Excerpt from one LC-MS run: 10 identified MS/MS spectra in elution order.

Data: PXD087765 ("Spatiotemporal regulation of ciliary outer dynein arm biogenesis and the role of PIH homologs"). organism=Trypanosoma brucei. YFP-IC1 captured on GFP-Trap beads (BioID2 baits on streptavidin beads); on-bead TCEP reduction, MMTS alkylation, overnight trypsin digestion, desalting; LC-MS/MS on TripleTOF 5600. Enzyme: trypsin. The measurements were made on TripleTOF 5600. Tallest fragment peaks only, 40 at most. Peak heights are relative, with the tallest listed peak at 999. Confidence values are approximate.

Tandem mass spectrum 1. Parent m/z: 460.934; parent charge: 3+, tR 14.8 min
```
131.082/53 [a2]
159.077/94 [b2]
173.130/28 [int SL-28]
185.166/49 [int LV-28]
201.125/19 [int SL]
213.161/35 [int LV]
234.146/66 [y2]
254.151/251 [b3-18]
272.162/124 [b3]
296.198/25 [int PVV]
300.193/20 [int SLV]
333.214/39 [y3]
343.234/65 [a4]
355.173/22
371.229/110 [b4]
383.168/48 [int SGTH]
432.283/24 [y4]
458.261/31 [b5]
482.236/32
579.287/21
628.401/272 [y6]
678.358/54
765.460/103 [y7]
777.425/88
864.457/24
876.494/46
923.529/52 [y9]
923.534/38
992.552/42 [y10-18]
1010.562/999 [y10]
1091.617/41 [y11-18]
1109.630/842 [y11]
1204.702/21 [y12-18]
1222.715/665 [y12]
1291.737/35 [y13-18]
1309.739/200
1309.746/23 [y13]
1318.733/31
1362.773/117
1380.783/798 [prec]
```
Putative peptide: ASLVSGTHPVVVSK - almost certain, 99%

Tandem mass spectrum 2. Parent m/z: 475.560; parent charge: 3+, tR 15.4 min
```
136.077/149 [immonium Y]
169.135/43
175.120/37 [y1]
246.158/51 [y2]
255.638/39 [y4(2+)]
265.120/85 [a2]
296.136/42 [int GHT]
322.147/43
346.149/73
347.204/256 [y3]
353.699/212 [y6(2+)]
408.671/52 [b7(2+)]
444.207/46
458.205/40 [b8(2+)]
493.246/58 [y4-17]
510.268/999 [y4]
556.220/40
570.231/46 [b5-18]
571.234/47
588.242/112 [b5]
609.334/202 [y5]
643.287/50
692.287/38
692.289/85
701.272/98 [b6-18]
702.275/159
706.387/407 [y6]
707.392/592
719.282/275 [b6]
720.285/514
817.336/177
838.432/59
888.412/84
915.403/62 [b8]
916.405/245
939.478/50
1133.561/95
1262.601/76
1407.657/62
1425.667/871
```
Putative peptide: YEGHTMPVYTAR - almost certain, 99%

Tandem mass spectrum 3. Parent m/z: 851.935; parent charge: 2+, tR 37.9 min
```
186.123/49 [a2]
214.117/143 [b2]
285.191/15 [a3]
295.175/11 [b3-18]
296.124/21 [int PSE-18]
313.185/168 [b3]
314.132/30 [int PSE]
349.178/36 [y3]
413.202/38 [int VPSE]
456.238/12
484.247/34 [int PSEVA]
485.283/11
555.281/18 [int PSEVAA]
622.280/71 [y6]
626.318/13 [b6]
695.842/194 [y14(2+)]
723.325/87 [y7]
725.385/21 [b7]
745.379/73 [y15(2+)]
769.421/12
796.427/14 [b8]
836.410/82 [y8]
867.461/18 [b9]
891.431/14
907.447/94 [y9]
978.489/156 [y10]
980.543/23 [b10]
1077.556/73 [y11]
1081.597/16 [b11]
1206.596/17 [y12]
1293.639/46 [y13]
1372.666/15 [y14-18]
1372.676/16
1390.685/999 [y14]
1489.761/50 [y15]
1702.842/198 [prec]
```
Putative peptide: NVVPSEVAALTGTDSSR - almost certain, 99%

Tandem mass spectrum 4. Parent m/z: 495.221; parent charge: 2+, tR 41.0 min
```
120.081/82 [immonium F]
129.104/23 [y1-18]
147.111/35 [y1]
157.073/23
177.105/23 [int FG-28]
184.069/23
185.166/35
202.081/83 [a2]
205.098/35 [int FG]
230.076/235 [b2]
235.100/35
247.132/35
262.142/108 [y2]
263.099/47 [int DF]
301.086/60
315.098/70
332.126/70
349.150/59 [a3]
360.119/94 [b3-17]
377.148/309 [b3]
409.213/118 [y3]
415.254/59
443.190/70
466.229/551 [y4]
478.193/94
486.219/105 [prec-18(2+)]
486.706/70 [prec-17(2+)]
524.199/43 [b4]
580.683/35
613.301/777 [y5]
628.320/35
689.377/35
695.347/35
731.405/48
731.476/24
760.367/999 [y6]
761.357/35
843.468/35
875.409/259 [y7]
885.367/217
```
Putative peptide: NDFFGFDK - almost certain, 99%

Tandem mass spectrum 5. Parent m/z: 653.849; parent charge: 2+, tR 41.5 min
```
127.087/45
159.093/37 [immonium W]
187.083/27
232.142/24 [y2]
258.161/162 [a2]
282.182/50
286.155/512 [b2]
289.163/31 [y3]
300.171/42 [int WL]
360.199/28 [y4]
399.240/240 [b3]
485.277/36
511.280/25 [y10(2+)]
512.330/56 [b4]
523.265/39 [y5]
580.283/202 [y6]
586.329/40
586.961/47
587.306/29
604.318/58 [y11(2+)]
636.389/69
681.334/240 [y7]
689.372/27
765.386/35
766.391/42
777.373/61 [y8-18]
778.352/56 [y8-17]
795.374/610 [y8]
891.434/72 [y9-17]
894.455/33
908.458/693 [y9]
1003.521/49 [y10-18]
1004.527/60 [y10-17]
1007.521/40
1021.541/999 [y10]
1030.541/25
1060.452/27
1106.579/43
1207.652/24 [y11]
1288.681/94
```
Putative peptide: VWLLNTGYAGGR - almost certain, 99%

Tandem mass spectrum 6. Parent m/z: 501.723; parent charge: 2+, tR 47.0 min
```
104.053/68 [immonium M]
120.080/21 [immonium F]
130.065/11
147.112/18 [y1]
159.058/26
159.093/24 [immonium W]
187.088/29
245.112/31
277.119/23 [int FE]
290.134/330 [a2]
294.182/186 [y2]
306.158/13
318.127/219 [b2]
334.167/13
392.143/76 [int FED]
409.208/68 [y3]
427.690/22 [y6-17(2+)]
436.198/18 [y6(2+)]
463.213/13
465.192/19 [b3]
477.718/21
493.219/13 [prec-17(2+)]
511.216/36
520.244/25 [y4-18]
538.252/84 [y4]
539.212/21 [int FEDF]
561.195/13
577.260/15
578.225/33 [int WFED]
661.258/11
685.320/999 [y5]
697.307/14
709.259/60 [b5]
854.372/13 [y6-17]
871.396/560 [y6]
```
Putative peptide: MWFEDFK - almost certain, 99%

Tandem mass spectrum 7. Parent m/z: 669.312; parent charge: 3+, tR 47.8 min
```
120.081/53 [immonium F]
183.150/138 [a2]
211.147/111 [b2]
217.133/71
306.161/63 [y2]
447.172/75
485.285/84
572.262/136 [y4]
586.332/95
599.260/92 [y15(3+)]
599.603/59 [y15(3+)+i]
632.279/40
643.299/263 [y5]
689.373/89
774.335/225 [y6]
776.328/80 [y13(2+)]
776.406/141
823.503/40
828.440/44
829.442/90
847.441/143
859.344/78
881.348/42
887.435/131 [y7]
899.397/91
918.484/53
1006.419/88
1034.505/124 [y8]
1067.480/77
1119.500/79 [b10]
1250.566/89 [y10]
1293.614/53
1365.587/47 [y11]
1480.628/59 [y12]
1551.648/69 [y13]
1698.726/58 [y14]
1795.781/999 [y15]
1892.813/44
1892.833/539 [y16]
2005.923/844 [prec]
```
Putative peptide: LPPFADDSEFLMAHEMR - almost certain, 99%

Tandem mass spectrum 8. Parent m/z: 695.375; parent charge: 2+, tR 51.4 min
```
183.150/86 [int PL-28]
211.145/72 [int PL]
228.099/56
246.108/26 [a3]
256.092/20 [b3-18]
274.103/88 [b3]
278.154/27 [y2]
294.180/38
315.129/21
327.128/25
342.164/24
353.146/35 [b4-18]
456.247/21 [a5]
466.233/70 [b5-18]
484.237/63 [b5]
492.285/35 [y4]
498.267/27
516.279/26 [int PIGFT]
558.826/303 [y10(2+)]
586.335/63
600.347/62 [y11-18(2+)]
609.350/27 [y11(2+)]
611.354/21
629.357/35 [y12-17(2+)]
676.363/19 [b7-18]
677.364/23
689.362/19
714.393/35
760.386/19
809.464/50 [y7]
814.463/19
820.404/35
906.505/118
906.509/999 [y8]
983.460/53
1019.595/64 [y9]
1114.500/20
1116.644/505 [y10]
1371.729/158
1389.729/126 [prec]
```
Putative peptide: DGTPLPIGFTIMK - almost certain, 99%

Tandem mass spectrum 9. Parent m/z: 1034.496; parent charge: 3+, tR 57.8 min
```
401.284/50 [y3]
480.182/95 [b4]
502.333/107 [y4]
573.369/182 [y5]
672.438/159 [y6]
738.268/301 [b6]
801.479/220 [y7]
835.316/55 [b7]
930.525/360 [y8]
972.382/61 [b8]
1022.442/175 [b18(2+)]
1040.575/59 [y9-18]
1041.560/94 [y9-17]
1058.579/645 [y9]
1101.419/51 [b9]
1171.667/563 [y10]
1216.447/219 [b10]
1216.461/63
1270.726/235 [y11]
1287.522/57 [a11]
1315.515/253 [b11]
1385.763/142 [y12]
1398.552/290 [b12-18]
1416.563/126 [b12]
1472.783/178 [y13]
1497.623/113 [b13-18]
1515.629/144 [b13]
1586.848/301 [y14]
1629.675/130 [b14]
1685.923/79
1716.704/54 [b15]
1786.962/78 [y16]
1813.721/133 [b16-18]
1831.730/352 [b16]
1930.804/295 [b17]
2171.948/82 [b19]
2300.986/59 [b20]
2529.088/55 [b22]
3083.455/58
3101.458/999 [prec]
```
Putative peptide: [Acetyl]-ADNHEEPHEDVTVNSDVIQEEVATLLR - almost certain, 99%

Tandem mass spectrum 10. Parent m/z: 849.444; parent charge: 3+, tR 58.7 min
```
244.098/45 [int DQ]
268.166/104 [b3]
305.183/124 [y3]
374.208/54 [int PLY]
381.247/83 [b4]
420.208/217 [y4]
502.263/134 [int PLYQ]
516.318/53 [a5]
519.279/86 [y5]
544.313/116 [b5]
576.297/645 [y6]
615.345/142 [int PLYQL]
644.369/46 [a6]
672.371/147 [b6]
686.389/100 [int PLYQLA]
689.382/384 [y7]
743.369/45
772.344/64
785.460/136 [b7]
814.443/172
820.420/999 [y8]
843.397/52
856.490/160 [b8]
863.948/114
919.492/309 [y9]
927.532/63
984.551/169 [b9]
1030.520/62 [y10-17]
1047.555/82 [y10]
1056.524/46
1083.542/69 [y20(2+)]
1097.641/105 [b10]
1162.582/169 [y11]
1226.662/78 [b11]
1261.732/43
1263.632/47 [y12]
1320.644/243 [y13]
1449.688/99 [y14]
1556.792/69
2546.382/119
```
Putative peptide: GLPLYQLAQLEGTDQVMLGVDGTK - almost certain, 99%